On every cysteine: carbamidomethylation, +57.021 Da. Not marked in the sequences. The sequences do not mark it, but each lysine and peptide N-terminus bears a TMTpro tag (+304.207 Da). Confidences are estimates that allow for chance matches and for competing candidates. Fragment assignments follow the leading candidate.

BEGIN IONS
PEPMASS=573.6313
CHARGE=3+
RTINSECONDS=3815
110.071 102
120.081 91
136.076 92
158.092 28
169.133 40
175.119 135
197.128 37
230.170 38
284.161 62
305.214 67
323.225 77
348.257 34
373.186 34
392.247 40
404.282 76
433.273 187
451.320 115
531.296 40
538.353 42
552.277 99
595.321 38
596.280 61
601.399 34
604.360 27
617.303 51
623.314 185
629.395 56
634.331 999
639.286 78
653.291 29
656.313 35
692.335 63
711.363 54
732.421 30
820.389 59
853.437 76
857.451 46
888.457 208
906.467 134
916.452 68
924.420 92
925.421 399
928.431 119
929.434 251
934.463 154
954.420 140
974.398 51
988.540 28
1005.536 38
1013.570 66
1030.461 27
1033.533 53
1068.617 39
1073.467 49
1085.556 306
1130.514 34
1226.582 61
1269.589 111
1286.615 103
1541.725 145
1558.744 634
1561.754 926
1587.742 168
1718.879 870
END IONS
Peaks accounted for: 175.119 = y1, 634.331 = y5, 1286.615 = y11, 433.273 = b1, 629.395 = b3, 1085.556 = b7, 158.092 = y1-NH3, 373.186 = y3-NH3, 617.303 = y5-NH3, 974.398 = y8-NH3, 1073.467 = y9-NH3, 1269.589 = y11-NH3, 601.399 = a3, 1718.879 = p, 653.291 = int. PVVYGD(na), 120.081 = imm. F, 136.076 = imm. Y, 305.214 = whole tag
Match: QPVVYGDPFQSR plus a sodium ion in place of a proton (+21.982 Da), site not determined (prob. 40%); else something else (prob. 60%)

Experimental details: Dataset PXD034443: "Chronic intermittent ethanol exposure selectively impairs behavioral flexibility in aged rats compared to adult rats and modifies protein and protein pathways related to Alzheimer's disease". The sample was sourced from Rattus norvegicus. Recorded for this sample: material: hippocampus; time: aged (70 weeks old at start); tmt mix: ethanol gavage and water gavage rats; fraction: 2. Digestion: trypsin. Measured on Q Exactive HF.